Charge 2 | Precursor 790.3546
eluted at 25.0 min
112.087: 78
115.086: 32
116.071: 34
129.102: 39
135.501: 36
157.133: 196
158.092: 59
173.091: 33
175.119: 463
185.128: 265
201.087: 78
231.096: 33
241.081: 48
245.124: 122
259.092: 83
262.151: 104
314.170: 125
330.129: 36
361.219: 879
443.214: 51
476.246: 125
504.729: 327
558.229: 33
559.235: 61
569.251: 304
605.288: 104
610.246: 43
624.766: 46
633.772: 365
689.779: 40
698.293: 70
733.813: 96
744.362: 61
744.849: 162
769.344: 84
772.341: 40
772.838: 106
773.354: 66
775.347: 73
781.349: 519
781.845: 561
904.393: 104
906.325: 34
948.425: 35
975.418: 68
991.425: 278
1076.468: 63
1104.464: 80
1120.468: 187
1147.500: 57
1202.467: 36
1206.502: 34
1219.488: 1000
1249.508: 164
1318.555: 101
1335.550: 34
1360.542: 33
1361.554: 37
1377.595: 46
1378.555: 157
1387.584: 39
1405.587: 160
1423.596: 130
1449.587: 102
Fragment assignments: y1 at 175.119; y2 at 262.151; y3 at 361.219; y4 at 476.246; y5 at 605.288; y8++ at 504.729; y9++ at 569.251; y10++ at 633.772; y11++ at 698.293; y12++ at 733.813; b2 at 185.128; b3 at 314.170; b4 at 443.214; b8 at 975.418; b9 at 1104.464; b10 at 1219.488; b10++ at 610.246; b11 at 1318.555; b12 at 1405.587; y1-NH3 at 158.092; y2-NH3 at 245.124; y6-NH3 at 744.362; y7-NH3 at 904.393; y8-NH3 at 991.425; y9-NH3 at 1120.468; y10-NH3 at 1249.508; y10-H2O++ at 624.766; y11-NH3 at 1378.555; y11-NH3++ at 689.779; y12-NH3 at 1449.587; b10-NH3 at 1202.467; b12-H2O at 1387.584; a2 at 157.133; a9 at 1076.468; a12 at 1377.595; p-H2O++ at 781.349; p-NH3++ at 781.845; int. AE-CO at 173.091; int. AE at 201.087; int. EE-CO at 231.096; int. EE-H2O at 241.081; int. EE at 259.092; int. AEE at 330.129; imm R-NH3 at 112.087
Ranked matches:
1. LAEEESC[Carbamidomethyl]REDVSR, 0.99
PTMs: carbamidomethylation on C7
Error: +0.2 ppm
Share of listed intensity explained: 87%
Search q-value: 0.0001
Residues the ladder does not order: S6-R8

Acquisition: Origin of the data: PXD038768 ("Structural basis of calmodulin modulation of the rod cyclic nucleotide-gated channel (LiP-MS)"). Sample origin: Bos taurus. Rod outer segments in LiP buffer, calmodulin titration, 5 min proteinase K or water, boiled, deoxycholate, TCEP/iodoacetamide, trypsin/Lys-C, C18 cleanup; Easy-nLC 1200 C18 120 min gradient, Orbitrap Exploris 480, 41-window DIA; pooled DDA for library. Sample conditions: material: rod outer segment membranes. Peptides were produced with trypsin as the protease. Mass spectrometer: Orbitrap Exploris 480. Fragmentation method: HCD.